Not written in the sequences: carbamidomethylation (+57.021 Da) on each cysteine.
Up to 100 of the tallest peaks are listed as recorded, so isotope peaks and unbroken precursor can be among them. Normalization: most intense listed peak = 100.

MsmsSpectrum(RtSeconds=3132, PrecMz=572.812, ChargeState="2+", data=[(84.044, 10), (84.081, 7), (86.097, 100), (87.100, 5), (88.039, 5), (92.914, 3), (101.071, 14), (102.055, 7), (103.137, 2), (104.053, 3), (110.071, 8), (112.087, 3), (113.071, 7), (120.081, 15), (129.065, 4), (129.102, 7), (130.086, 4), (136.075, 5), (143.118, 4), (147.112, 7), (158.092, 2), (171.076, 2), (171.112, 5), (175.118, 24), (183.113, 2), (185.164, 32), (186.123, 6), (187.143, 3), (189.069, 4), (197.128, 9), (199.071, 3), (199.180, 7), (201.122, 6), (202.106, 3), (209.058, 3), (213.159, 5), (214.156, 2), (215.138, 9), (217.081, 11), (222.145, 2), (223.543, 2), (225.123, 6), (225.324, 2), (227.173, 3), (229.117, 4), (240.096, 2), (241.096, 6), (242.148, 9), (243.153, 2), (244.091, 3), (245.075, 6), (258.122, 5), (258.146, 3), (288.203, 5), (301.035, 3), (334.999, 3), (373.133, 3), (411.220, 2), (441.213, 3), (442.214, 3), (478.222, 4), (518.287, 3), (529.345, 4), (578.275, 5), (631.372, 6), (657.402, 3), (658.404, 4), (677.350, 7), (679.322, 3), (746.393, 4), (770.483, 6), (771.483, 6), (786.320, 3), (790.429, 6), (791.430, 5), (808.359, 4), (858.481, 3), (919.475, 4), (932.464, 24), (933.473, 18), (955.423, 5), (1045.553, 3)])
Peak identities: 86.097 [immonium L/I] | 185.164 [a2+] | 175.118 [y1+] | 932.464 [y8+] | 933.473 [y8+ iso1] | 84.044 [immonium E-H2O] | 102.055 [immonium E] | 631.372 [y5+] | 87.100 [immonium L/I iso1] | 88.039 [immonium D] | 288.203 [y2+] | 213.159 [b2+] | 746.393 [y6+] | 1045.553 [y9+] | 112.087 [immonium R-NH3] | 518.287 [y4+] | 158.092 [y1-NH3+]
Proposed peptides:
#1 VIGEDLETLR	99%
Calculated mass: 1143.6136 Da; Intensity explained: 46%; Bond coverage: 7 of 9; Protein match: Cation efflux system protein CzcA (czcA, A0A0K2GDU9); Residues: 685-694; Species: Nitrospira moscoviensis
Probable second peptide in the scan: DEQLQQLIR (2+, m/z 571.81): 245.075 [b2+] | 373.133 [b3+] | 529.345 [y4+] | 657.402 [y5+] | 770.483 [y6+]

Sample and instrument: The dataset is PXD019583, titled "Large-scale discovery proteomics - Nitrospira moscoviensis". The sample was obtained from Nitrospira moscoviensis. Sample details: run type: fraction series; strain: M-1; genome: NZ_CP011801.1; material: cells; medium: NOB mineral salts medium with nitrite; setting: membrane bioreactor, steady state; extract: soluble protein fraction, high pH reversed-phase fractionated; fraction: high pH fraction 8. The protease used was trypsin. Spectrometer: Q Exactive.